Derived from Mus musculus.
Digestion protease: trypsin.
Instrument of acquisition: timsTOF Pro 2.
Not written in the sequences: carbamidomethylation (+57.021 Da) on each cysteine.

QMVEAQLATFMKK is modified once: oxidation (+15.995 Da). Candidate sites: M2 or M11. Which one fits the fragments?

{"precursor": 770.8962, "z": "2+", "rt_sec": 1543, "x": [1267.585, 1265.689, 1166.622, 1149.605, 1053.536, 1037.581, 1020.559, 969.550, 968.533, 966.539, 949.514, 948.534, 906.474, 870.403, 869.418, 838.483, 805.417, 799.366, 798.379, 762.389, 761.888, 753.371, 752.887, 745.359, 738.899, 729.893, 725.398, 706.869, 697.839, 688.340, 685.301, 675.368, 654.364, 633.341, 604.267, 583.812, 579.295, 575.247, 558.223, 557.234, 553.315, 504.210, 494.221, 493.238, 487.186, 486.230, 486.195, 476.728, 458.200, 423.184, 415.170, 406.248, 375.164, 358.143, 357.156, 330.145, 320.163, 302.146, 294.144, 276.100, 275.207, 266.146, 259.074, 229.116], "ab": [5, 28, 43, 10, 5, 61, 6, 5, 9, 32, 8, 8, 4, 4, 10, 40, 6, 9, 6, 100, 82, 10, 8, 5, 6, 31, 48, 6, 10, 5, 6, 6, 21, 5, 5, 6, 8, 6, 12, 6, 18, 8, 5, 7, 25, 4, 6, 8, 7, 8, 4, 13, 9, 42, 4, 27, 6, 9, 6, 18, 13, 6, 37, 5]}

The signal assigned to y6 at 725.398, y9 at 1037.581 and y10 at 1166.622 is compatible with M2 and not with M11. The site is M2: QM(+15.99)VEAQLATFMKK.

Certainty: 0.99
Fragment assignments: 229.116 is int(VE), 259.074 is b2-NH3, 275.207 is y2, 276.100 is b2, 357.156 is b3-H2O, 358.143 is b3-NH3, 375.164 is b3, 406.248 is y3, 486.195 is b4-H2O, 487.186 is b4-NH3, 504.210 is b4, 553.315 is y4, 557.234 is b5-H2O, 558.223 is b5-NH3, 575.247 is b5, 583.812 is y10++, 633.341 is y11++, 654.364 is y5, 685.301 is b6-H2O, 697.839 is b12++, 706.869 is y12++, 725.398 is y6, 738.899 is precursor-CH4SO++, 761.888 is precursor-H2O++, 762.389 is precursor-NH3++, 798.379 is b7-H2O, 799.366 is b7-NH3, 838.483 is y7, 869.418 is b8-H2O, 870.403 is b8-NH3, 948.534 is y8-H2O, 949.514 is y8-NH3, 966.539 is y8, 1020.559 is y9-NH3, 1037.581 is y9, 1149.605 is y10-NH3, 1166.622 is y10, 1265.689 is y11